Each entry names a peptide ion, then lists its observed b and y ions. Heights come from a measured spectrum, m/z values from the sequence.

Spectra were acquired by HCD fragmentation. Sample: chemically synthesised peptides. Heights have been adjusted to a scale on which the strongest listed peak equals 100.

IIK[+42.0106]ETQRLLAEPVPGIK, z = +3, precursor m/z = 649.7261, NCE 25
1) {227.18, 11} = b2
2) {305.70, 3} = y6²⁺
3) {397.28, 8} = b3
4) {414.27, 11} = y4
5) {456.27, 18} = b7²⁺
6) {512.81, 24} = b8²⁺
7) {526.32, 1} = b4
8) {569.35, 15} = b9²⁺
9) {596.87, 3} = y11²⁺
10) {604.87, 9} = b10²⁺
11) {610.39, 21} = y6
12) {660.90, 3} = y12²⁺
13) {669.39, 8} = b11²⁺
14) {711.43, 10} = y13²⁺
15) {739.43, 7} = y7
16) {767.45, 1} = b13²⁺
17) {775.95, 36} = y14²⁺
18) {810.47, 25} = y8
19) {861.00, 100} = y15²⁺
20) {911.53, 3} = b7
21) {917.54, 11} = y16²⁺
22) {923.56, 6} = y9
23) {1024.61, 4} = b8
24) {1137.70, 2} = b9
25) {1208.74, 1} = b10

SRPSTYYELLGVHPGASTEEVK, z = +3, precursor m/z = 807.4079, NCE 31
1) {147.11, 28} = y1
2) {244.14, 10} = b2
3) {246.18, 27} = y2
4) {375.22, 3} = y3
5) {428.20, 3} = b7²⁺
6) {459.23, 15} = y9²⁺
7) {492.72, 14} = b8²⁺
8) {504.27, 3} = y4
9) {527.76, 14} = y10²⁺
10) {529.27, 1} = b5
11) {549.27, 14} = b9²⁺
12) {605.31, 2} = y5
13) {605.81, 10} = b10²⁺
14) {634.32, 9} = b11²⁺
15) {662.35, 4} = y13²⁺
16) {683.85, 2} = b12²⁺
17) {692.35, 11} = y6
18) {718.89, 3} = y14²⁺
19) {752.38, 19} = b13²⁺
20) {763.38, 6} = y7
21) {800.91, 2} = b14²⁺
22) {820.40, 15} = y8
23) {829.42, 2} = b15²⁺
24) {855.40, 6} = b7
25) {864.94, 6} = y16²⁺
26) {917.46, 100} = y9
27) {958.98, 2} = b18²⁺
28) {984.44, 29} = b8
29) {1023.50, 17} = b19²⁺
30) {1054.52, 12} = y10
31) {1088.02, 40} = b20²⁺
32) {1089.04, 21} = y20²⁺
33) {1097.53, 18} = b9
34) {1137.56, 8} = b21²⁺
35) {1153.58, 2} = y11
36) {1210.61, 18} = y12
37) {1267.63, 25} = b11
38) {1323.69, 3} = y13
39) {1366.70, 37} = b12
40) {1503.76, 15} = b13

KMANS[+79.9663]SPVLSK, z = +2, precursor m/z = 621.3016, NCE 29
1) {147.11, 38} = y1
2) {234.14, 100} = y2
3) {260.14, 19} = b2
4) {331.18, 9} = b3
5) {347.23, 43} = y3
6) {543.35, 29} = y5
7) {557.25, 3} = y10²⁺
8) {630.38, 29} = y6
9) {699.25, 10} = b6
10) {895.37, 34} = b8
11) {982.46, 40} = y9
12) {1008.46, 31} = b9
13) {1095.49, 7} = b10
14) {1113.50, 24} = y10

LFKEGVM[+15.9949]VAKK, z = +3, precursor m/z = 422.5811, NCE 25
1) {147.11, 6} = y1
2) {261.16, 11} = b2
3) {275.21, 3} = y2
4) {296.68, 7} = y5²⁺
5) {337.70, 2} = b6²⁺
6) {346.24, 6} = y3
7) {374.72, 2} = y7²⁺
8) {411.21, 4} = b7²⁺
9) {439.24, 6} = y8²⁺
10) {445.31, 11} = y4
11) {503.29, 73} = y9²⁺
12) {575.32, 2} = b5
13) {576.83, 100} = y10²⁺
14) {592.35, 8} = y5
15) {674.39, 4} = b6
16) {748.44, 5} = y7
17) {821.42, 1} = b7
18) {877.48, 13} = y8
19) {991.53, 1} = b9

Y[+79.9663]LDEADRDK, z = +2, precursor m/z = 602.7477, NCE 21
1) {147.11, 39} = y1
2) {262.14, 13} = y2
3) {357.12, 64} = b2
4) {367.18, 7} = y6²⁺
5) {418.24, 63} = y3
6) {424.69, 100} = y7²⁺
7) {472.15, 37} = b3
8) {481.23, 15} = y8²⁺
9) {533.27, 28} = y4
10) {601.19, 27} = b4
11) {604.30, 57} = y5
12) {672.23, 18} = b5
13) {733.35, 73} = y6
14) {787.25, 38} = b6
15) {848.37, 64} = y7
16) {943.36, 8} = b7
17) {1058.38, 53} = b8

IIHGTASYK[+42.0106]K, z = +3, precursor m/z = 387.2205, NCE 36
1) {147.11, 21} = y1
2) {182.62, 2} = b3²⁺
3) {317.22, 100} = y2
4) {364.23, 18} = b3
5) {467.24, 10} = y8²⁺
6) {480.28, 25} = y3
7) {522.30, 6} = b5
8) {567.31, 22} = y4
9) {593.34, 2} = b6
10) {638.35, 6} = y5
11) {739.40, 3} = y6
12) {796.42, 12} = y7

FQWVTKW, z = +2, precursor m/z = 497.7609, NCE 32
1) {205.10, 21} = y1
2) {276.13, 100} = b2
3) {333.19, 55} = y2
4) {424.23, 2} = y6²⁺
5) {434.24, 77} = y3
6) {462.21, 20} = b3
7) {533.31, 34} = y4
8) {561.28, 5} = b4
9) {719.39, 85} = y5
10) {847.45, 7} = y6

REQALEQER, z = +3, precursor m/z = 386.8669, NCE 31
1) {175.12, 45} = y1
2) {207.61, 8} = b3²⁺
3) {243.13, 2} = b4²⁺
4) {286.15, 19} = b2
5) {304.16, 12} = y2
6) {414.21, 64} = b3
7) {432.22, 42} = y3
8) {485.25, 100} = b4
9) {561.26, 85} = y4
10) {598.33, 21} = b5
11) {674.35, 17} = y5
12) {727.37, 3} = b6
13) {745.38, 3} = y6